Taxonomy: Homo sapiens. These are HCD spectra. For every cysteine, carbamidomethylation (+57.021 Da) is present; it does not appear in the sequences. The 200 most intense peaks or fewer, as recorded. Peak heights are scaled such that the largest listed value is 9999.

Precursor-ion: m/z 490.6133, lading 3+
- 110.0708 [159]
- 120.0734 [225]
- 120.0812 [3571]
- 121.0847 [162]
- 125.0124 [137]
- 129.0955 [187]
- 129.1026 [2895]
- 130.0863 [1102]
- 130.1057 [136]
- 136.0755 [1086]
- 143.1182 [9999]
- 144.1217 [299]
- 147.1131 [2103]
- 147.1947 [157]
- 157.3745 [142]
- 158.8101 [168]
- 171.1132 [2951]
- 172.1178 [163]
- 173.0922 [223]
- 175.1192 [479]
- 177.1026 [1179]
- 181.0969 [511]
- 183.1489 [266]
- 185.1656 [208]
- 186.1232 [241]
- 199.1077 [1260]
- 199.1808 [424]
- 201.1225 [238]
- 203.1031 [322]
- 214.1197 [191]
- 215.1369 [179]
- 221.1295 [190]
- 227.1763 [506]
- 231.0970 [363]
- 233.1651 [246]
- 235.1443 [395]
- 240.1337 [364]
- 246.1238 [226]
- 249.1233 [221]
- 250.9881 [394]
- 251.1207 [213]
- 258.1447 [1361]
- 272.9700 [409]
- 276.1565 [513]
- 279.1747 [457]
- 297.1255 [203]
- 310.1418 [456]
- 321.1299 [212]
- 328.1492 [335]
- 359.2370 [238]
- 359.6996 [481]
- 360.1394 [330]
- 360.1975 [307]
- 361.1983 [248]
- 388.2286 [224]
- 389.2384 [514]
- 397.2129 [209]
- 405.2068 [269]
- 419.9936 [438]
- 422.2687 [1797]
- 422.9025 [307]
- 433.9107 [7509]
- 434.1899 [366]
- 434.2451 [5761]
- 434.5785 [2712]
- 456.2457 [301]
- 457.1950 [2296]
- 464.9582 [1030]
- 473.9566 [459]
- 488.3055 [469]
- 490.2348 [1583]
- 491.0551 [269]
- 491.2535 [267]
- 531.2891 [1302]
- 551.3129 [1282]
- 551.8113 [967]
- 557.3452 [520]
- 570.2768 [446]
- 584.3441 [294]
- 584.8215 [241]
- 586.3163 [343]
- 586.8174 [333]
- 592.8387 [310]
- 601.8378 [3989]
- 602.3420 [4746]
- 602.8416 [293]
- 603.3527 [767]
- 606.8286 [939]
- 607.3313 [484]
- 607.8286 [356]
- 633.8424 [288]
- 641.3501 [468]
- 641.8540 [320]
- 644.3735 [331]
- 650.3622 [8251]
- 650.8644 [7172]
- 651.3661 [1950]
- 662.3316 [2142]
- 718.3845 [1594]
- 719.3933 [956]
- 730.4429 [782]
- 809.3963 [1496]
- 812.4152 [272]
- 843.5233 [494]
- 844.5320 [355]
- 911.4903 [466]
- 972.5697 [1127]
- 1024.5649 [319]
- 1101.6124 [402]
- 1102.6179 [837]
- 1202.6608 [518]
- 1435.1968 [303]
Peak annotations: 147.1131 = y1 | 276.1565 = y2 | 389.2384 = y3 | 488.3055 = y4 | 602.3420 = y5 | 730.4429 = y6 | 843.5233 = y7 | 422.2687 = y7++ | 972.5697 = y8 | 1101.6124 = y9 | 551.3129 = y9++ | 1202.6608 = y10 | 601.8378 = y10++ | 650.3622 = y11++ | 433.9107 = y11+++ | 171.1132 = b2 | 129.1026 = y1-H2O | 130.0863 = y1-NH3 | 258.1447 = y2-H2O | 584.3441 = y5-H2O | 592.8387 = y10-H2O++ | 641.3501 = y11-H2O++ | 143.1182 = a2 | 181.0969 = int. PT-H2O | 186.1232 = int. NV-CO | 199.1077 = int. PT | 203.1031 = int. TE-CO | 214.1197 = int. NV | 231.0970 = int. TE | 310.1418 = int. PTE-H2O | 328.1492 = int. PTE | 360.1394 = int. TEE | 456.2457 = int. NVLE | 457.1950 = int. PTEE | 570.2768 = int. PTEEI | 130.1057 = y1-H2O M+1 | 144.1217 = a2 M+1 | 172.1178 = b2 M+1 | 434.2451 = y11+++ M+1 | 434.5785 = y11+++ M+2 | 551.8113 = y9++ M+1 | 641.8540 = y11-H2O++ M+1 | 650.8644 = y11++ M+1 | 651.3661 = y11++ M+2 | 844.5320 = y7 M+1
Candidates:
1. GLPTEEIKNVLEK (0.99)
Modifications: none
Theoretical neutral mass: 1468.8137 Da
Precursor error: +3.0 ppm
Matched intensity: 70%
Bonds covered: 11 of 12
From protein: Utrophin (UTRN, P46939)
Protein positions: 763-775
Observed mass: 1468.818 Da